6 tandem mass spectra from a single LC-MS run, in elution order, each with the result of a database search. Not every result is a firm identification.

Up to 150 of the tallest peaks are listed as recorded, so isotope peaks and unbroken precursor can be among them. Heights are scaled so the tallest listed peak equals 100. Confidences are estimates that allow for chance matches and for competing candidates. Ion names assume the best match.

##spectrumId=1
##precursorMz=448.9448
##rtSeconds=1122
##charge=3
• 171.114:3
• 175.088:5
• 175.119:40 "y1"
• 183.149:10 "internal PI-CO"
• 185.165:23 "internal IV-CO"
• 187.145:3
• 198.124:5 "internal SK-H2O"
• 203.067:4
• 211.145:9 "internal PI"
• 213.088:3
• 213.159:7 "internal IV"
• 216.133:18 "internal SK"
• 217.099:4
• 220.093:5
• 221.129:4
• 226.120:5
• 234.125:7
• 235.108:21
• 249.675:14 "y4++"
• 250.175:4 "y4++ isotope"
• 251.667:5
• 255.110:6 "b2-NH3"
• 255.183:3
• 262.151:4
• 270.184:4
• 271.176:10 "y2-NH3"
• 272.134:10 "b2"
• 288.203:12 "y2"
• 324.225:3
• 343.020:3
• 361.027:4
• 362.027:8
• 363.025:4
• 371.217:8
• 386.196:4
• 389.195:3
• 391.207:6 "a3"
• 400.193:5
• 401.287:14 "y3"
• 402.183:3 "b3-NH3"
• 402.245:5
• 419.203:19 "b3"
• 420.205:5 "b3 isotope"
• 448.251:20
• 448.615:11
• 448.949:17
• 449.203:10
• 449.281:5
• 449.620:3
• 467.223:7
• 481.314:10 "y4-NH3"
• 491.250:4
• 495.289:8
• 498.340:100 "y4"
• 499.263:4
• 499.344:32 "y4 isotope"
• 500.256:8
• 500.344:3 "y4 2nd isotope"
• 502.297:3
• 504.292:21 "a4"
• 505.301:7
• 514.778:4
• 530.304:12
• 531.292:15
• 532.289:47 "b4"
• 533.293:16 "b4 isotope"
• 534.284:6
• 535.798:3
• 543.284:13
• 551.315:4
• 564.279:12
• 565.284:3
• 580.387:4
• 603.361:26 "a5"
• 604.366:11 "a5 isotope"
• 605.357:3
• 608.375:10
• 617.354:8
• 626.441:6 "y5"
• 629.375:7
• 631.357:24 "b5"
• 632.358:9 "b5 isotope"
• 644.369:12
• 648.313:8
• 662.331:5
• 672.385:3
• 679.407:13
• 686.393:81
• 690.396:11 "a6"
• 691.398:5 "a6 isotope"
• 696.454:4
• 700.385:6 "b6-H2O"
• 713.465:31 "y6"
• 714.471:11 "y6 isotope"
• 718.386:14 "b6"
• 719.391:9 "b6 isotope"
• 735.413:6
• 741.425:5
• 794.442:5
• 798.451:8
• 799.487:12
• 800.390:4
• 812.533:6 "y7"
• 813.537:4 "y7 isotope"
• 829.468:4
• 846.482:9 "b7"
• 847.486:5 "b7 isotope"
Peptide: RDFIVSKPILR with an M+1 precursor 0.99

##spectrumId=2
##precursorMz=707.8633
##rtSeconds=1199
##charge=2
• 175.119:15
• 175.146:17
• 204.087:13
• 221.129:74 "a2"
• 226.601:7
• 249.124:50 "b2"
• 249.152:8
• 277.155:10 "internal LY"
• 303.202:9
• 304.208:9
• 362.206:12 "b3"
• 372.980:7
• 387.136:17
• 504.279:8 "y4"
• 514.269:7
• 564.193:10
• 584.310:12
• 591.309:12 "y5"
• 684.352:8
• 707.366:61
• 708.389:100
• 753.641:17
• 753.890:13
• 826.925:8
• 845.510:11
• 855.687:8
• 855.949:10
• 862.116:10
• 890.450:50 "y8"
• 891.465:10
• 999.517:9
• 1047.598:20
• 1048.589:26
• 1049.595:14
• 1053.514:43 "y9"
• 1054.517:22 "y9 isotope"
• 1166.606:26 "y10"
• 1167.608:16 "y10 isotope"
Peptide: TFLYGELSNKN[+0.9840]K 0.35 / TFLYGELSN[+0.9840]KNK 0.25 / something else 0.40
Positional isomers that this scan does not fully resolve.

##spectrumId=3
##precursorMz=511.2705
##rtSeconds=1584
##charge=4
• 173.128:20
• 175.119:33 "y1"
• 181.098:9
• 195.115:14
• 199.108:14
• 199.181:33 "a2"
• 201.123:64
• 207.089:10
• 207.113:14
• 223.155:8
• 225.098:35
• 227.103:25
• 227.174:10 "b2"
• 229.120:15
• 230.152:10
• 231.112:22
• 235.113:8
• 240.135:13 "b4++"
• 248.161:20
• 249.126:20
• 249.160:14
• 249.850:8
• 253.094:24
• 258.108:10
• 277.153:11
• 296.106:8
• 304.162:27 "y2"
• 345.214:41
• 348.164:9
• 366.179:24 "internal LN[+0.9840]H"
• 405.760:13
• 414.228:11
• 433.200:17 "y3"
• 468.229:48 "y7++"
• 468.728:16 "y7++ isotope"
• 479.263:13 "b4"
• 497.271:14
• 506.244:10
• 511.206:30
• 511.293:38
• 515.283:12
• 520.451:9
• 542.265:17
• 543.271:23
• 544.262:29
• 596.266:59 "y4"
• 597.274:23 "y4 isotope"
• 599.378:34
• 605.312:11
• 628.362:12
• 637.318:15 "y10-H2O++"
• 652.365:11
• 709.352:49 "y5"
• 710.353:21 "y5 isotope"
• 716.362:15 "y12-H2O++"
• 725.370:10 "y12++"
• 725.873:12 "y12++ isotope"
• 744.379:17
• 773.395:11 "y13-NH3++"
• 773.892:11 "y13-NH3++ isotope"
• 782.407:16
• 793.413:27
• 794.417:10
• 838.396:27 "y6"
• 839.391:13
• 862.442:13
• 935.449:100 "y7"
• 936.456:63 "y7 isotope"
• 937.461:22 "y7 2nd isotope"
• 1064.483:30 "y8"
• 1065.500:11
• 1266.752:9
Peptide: LLN[+0.9840]HLGTVKEPEIYEER with an M+1 precursor 0.90

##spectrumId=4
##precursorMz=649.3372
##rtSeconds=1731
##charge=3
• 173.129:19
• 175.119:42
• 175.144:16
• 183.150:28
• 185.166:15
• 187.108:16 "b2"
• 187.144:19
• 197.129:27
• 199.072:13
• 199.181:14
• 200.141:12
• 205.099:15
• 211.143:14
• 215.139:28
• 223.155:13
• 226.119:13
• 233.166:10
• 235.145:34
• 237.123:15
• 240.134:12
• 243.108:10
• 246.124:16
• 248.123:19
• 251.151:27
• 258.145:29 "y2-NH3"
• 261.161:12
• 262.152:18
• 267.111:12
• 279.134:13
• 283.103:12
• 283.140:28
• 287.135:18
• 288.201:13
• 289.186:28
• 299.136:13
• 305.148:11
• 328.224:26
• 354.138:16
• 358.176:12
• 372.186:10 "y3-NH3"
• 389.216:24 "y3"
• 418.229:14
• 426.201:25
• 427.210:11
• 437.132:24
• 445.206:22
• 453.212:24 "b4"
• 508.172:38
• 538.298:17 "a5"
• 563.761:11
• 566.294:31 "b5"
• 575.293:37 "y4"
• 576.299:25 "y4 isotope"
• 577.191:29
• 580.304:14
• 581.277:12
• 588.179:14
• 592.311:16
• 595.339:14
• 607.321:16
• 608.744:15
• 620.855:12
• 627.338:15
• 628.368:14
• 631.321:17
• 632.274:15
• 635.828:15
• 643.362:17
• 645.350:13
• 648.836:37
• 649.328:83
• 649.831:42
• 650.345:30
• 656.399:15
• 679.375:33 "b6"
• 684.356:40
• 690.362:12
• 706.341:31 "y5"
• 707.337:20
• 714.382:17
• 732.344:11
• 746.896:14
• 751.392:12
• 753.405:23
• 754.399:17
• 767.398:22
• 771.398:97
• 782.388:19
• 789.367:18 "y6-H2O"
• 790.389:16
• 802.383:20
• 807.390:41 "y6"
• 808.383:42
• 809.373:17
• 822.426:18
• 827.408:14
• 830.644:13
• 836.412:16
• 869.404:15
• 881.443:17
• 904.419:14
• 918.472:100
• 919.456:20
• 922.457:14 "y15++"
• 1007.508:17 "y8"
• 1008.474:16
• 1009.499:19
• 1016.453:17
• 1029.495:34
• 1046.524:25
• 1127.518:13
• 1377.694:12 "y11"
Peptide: VSEHILKESLTMWNQK with an M+3 precursor 0.90

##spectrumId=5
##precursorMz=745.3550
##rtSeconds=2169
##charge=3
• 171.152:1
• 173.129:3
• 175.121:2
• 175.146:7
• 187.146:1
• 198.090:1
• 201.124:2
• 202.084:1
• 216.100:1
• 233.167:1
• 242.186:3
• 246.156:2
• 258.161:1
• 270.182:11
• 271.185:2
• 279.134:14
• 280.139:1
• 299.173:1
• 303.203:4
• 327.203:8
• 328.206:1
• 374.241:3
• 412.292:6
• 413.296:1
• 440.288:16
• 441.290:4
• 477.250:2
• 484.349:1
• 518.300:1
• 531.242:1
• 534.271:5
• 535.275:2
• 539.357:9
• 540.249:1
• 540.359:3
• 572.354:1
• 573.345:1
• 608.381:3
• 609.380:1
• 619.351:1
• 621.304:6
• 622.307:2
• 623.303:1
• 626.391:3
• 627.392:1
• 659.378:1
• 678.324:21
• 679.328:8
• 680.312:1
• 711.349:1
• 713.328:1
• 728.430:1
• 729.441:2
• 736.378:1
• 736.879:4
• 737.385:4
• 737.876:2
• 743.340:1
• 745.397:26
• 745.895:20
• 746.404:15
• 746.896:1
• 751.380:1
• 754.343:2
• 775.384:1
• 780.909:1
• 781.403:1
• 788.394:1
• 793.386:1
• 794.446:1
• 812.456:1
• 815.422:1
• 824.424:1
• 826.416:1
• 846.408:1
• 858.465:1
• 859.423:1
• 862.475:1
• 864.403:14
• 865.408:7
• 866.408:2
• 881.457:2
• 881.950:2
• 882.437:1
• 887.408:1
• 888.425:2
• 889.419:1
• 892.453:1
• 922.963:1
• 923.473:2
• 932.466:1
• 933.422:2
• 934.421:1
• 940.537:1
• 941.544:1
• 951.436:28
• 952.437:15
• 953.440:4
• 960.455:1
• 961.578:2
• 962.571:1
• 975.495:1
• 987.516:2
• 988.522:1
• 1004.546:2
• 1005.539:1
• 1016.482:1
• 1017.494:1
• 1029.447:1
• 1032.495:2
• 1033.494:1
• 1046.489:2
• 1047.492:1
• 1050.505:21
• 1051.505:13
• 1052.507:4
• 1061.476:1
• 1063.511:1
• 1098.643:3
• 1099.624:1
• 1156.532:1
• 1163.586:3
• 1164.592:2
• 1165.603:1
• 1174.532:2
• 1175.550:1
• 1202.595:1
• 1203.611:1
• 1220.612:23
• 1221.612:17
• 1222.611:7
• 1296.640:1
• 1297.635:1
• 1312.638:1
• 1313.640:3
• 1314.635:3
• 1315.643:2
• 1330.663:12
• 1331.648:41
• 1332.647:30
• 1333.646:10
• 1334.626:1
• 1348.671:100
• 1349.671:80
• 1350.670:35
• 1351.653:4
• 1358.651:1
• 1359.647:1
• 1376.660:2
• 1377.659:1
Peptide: no peptide assigned

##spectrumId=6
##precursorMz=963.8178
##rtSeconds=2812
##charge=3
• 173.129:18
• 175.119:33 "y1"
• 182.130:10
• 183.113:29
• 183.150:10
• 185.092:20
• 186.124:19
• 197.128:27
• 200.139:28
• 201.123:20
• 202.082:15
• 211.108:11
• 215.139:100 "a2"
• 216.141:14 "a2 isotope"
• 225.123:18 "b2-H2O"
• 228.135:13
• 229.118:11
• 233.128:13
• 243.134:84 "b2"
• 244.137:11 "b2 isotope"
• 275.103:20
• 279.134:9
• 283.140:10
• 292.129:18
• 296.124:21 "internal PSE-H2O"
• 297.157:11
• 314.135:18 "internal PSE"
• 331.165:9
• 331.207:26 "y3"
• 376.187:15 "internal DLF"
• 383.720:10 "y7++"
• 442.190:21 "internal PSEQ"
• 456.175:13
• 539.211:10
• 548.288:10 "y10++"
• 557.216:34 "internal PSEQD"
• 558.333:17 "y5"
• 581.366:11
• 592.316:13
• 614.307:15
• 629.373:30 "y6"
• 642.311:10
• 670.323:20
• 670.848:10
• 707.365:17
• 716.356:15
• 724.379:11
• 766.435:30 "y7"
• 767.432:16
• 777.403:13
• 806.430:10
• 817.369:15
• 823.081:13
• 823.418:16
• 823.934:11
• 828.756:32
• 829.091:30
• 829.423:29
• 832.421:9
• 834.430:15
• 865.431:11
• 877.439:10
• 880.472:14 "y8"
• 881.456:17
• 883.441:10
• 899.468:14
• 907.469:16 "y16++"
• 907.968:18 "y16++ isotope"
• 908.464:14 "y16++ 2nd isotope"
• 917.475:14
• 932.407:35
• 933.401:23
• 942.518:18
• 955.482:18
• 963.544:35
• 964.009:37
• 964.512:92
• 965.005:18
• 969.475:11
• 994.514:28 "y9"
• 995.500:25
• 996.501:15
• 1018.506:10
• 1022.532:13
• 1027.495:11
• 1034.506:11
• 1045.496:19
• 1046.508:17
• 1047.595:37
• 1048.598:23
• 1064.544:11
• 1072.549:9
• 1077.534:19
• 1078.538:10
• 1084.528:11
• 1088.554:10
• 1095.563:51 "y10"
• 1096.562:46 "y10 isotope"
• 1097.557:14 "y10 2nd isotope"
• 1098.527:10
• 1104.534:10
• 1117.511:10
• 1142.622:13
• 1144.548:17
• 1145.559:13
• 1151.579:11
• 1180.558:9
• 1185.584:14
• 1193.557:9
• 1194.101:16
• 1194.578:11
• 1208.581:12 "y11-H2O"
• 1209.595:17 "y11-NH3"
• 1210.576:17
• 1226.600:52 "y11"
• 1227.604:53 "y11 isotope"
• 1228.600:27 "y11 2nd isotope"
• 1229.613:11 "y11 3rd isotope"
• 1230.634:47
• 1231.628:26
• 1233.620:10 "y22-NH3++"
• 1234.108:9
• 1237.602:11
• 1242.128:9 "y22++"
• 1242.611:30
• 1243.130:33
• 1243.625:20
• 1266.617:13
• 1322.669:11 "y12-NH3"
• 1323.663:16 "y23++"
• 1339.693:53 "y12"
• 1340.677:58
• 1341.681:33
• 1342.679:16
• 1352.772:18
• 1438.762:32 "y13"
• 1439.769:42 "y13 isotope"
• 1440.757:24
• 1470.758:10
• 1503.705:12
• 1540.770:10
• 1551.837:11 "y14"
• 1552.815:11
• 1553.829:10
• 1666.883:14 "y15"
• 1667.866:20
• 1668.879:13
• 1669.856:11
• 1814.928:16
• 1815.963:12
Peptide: ELYPSEQDLFDIVLMTNNHAQVGVR with an M+1 precursor 0.85 / ELYPSEQ[+0.9840]DLFDIVLMTNNHAQVGVR 0.10
The extra dalton could be deamidation or an isotope peak.

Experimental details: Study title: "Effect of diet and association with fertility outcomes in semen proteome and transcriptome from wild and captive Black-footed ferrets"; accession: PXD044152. The sample derives from Mustela nigripes. Semen pellets lysed in RIPA buffer with protease/phosphatase inhibitors; S-Trap tryptic digestion; C18 nanoLC (60 min) on Orbitrap Exploris 480, data-dependent top-30 HCD acquisition; label-free quantification with MSFragger/IonQuant. Sample details: material: semen (pooled by diet group); method: C18 nanoLC 60 min, Orbitrap Exploris 480, data-dependent acquisition. The peptides result from digestion with trypsin.